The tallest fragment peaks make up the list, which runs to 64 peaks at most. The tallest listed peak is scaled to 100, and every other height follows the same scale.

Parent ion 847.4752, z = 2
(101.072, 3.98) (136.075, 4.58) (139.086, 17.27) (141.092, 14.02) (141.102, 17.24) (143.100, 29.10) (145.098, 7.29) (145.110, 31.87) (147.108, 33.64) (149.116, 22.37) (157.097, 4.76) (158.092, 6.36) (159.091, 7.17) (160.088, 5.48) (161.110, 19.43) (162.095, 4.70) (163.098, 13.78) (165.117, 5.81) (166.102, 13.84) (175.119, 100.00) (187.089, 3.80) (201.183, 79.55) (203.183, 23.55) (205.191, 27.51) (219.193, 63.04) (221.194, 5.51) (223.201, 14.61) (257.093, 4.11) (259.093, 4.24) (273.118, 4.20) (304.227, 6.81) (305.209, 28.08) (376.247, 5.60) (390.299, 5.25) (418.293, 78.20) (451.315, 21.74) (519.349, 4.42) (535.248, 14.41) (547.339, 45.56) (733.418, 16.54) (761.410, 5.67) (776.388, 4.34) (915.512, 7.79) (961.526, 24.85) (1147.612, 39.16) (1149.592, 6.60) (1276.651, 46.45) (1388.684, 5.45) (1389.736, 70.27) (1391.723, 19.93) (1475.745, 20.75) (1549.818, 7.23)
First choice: (+304.21)-LEWLSLLSSADR (prob. 99%)
PTMs: an iTRAQ 8-plex tag on the N-terminus; Chemical formula: C69[13C]7H124N19[15N]O23; Calculated monoisotopic mass: 1692.9353 Da; Precursor error: +0.3 ppm; Protein: Extended synaptotagmin-like protein 1a (A0A3Q1F5G1); Residues: 406-417; Taxon: Acanthochromis polyacanthus; Neutral mass: 1692.936 Da
Assignments:
158.092 y1-NH3
159.091 imm. W
175.119 y1
273.118 y2-NH3
390.299 a1
418.293 b1
519.349 a2
535.248 y5
547.339 b2
733.418 b3
761.410 y7
915.512 b5-H2O
961.526 y9
1147.612 y10
1276.651 y11

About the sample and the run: Source organism: Acanthochromis polyacanthus. Proteins were digested with trypsin. For these measurements the instrument was Q Exactive HF.